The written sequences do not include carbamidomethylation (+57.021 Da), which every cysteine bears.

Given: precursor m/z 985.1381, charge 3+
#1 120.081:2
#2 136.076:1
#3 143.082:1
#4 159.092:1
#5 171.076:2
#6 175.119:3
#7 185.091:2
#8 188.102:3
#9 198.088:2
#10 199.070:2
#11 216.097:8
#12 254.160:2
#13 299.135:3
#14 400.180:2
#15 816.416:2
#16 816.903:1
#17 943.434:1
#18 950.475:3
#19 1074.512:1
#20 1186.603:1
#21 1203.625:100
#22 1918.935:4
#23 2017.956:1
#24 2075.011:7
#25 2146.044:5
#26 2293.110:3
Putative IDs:
  NTTTDQFAGVTADEIADPRPYCEIIR (prob. 0.90)
Modifications: only the fixed ones
Calculated monoisotopic mass: 2952.3924 Da
Intensity explained: 93%
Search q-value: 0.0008
Residues the ladder does not order: N1-T2, T3-Q6, G9-V10, T11-D13, E14-D17, P18-R19, P20-I25
Fragment assignments: 120.081: Imm-F, 136.076: Imm-Y, 175.119: y1+, 188.102: a2+, 198.088: b2-H2O+, 199.070: b2-NH3+, 216.097: b2+, 254.160: PR internal, 299.135: b3-H2O+, 400.180: b4-H2O+, 816.416: y13++, 950.475: y7+, 1186.603: y9-NH3+, 1203.625: y9+, 1918.935: y16+, 2075.011: y18+, 2146.044: y19+, 2293.110: y20+

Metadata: Enzyme used for proteolysis: trypsin. The data come from Q Exactive. The software merged each recognised isotope cluster into one peak at charge 1.